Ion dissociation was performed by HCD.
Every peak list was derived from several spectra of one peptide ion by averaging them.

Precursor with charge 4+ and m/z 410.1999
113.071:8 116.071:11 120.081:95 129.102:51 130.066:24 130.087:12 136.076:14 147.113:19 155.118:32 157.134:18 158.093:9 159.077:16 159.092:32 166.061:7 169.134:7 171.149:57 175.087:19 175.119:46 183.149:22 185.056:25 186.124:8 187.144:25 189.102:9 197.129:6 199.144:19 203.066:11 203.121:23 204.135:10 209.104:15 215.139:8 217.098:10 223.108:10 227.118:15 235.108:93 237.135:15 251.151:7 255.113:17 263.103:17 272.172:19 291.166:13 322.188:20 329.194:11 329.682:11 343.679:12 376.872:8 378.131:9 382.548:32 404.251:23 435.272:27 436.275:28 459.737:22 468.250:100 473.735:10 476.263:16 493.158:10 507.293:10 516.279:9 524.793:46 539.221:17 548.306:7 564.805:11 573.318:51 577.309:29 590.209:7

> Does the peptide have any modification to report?
No modification to report.

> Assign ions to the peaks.
468.250 y7²⁺, 120.081 imm(F), 235.108 a2, 573.318 y9²⁺, 175.119 y1, 524.793 y8²⁺, 382.548 y9³⁺, 459.737 y7-NH3²⁺, 272.172 y2, 263.103 b2, 564.805 y9-NH3²⁺, 493.158 b4, 158.093 y1-NH3, 516.279 y8-NH3²⁺, 378.131 b3, 548.306 y4-NH3, 590.209 b5

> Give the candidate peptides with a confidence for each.
DFDDPLNQQHRPR (prob. 99%)

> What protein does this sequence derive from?
DNA-cytosine methyltransferase (dcm, P0AED9), residues 388 to 400.

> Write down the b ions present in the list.
b2, b3, b4 and b5.

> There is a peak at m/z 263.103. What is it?
That's b2 at m/z 263.103, in other words the first 2 residues (DF), charge 1+.